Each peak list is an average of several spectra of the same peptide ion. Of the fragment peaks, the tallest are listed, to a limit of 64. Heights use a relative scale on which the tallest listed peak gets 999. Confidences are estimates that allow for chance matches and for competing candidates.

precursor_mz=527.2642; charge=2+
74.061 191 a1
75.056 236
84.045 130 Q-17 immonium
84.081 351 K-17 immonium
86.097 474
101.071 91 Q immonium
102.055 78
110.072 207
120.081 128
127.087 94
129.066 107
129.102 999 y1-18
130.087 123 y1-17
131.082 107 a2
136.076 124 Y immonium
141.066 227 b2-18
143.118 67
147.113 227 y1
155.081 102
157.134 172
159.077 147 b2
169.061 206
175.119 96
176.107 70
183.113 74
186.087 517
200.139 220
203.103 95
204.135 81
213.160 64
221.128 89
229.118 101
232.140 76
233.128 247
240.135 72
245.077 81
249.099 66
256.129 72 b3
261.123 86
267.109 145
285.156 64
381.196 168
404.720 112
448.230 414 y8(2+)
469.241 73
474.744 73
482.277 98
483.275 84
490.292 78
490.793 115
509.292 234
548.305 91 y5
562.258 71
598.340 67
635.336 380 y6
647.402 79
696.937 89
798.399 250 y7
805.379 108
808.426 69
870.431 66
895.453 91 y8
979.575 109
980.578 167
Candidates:
1. TGPYSVSSQK (99%)
Modified residues: none
Monoisotopic mass: 1052.5138 Da
From protein: Diguanylate cyclase DgcM (dgcM, P77302)
Residues: 47-56
Organism: Escherichia coli

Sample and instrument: The specimen is from Escherichia coli. Peptides were fragmented with HCD.